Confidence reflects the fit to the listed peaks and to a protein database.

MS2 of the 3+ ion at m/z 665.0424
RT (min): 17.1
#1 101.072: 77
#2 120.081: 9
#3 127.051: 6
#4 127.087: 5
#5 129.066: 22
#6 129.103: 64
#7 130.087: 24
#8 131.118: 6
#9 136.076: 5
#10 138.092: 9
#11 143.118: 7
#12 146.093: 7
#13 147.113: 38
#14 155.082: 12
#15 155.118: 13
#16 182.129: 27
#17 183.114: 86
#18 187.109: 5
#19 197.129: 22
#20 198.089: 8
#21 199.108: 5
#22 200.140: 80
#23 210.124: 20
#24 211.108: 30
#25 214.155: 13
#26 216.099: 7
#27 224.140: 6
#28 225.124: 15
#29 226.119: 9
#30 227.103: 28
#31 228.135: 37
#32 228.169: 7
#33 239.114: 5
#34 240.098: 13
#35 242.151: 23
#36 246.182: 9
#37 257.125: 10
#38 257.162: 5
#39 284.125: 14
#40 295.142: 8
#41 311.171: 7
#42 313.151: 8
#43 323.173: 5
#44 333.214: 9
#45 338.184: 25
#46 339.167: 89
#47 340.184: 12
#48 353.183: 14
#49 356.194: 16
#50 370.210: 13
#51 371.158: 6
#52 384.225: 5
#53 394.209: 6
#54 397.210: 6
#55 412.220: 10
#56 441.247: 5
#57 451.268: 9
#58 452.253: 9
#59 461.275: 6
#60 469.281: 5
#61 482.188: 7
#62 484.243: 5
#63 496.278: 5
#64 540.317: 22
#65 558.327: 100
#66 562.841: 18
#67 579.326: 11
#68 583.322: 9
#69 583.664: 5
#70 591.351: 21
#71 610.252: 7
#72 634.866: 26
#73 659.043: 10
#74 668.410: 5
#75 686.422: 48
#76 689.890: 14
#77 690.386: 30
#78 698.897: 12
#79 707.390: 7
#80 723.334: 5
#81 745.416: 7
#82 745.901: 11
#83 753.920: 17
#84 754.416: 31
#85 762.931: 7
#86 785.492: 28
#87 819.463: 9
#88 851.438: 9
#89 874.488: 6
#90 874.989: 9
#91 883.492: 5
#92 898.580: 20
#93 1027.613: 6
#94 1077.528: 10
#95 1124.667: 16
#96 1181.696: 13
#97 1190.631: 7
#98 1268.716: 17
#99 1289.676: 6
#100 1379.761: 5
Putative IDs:
#1 QVQLQQSGPELVKPGASVK | almost certain
Modified residues: none
Intensity explained: 77%
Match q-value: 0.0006
Measured neutral mass: 1992.105 Da
Fragment annotation: 147.113 -> y1, 246.182 -> y2, 333.214 -> y3, 461.275 -> y5, 558.327 -> y6, 686.422 -> y7, 785.492 -> y8, 898.580 -> y9, 1027.613 -> y10, 1124.667 -> y11, 562.841 -> y11^2, 1181.696 -> y12, 591.351 -> y12^2, 1268.716 -> y13, 634.866 -> y13^2, 698.897 -> y14^2, 762.931 -> y15^2, 819.463 -> y16^2, 883.492 -> y17^2, 228.135 -> b2, 356.194 -> b3, 469.281 -> b4, 129.103 -> y1-18, 130.087 -> y1-17, 540.317 -> y6-18, 668.410 -> y7-18, 1379.761 -> y14-17, 689.890 -> y14-18^2, 690.386 -> y14-17^2, 753.920 -> y15-18^2, 754.416 -> y15-17^2, 874.989 -> y17-17^2, 210.124 -> b2-18, 211.108 -> b2-17, 338.184 -> b3-18, 339.167 -> b3-17, 451.268 -> b4-18, 452.253 -> b4-17, 579.326 -> b5-18, 707.390 -> b6-18, 851.438 -> b8-18, 1077.528 -> b10-18, 1190.631 -> b11-18, 1289.676 -> b12-18, 101.072 -> a1, 200.140 -> a2, 659.043 -> precursor-18^3, 127.087 -> int. GP-28, 129.066 -> int. GA, 155.082 -> int. GP, 187.109 -> int. SV, 198.089 -> int. QS-18, 199.108 -> int. PE-28, 214.155 -> int. QL-28, 216.099 -> int. QS, 226.119 -> int. PGA, 227.103 -> int. PE, 242.151 -> int. QL, 257.125 -> int. QQ, 284.125 -> int. GPE, 313.151 -> int. PGAS, 370.210 -> int. QLQ, 371.158 -> int. SGPE, 397.210 -> int. GPEL, 412.220 -> int. PGASV

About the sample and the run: The protease here was trypsin. Which instrument and fragmentation? Q Exactive HF and HCD.